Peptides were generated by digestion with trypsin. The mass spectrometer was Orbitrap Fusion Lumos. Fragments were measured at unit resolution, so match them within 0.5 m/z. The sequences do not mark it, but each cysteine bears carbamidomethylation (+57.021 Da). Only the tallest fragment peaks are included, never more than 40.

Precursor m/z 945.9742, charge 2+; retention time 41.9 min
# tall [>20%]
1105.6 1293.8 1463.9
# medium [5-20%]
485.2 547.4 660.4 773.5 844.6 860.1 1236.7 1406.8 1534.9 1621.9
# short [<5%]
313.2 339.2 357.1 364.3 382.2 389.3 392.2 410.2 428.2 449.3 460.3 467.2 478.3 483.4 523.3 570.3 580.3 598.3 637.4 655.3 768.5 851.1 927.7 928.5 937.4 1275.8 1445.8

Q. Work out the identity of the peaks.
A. 389.3 -> y3; 460.3 -> y4; 547.4 -> y5; 660.4 -> y6; 773.5 -> y7; 844.6 -> y8; 1105.6 -> y10; 1236.7 -> y11; 1293.8 -> y12; 1406.8 -> y13; 1463.9 -> y14; 1534.9 -> y15; 1621.9 -> y16; 860.1 -> y17++; 357.1 -> b4; 428.2 -> b5; 485.2 -> b6; 598.3 -> b7; 655.3 -> b8; 927.7 -> y9-H2O; 1275.8 -> y12-H2O; 1445.8 -> y14-H2O; 851.1 -> y17-H2O++; 339.2 -> b4-H2O; 410.2 -> b5-H2O; 467.2 -> b6-H2O; 580.3 -> b7-H2O; 637.4 -> b8-H2O; 768.5 -> b9-H2O; 570.3 -> a7

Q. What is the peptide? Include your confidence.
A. DGPSAGIGMCTALISALTR [confident]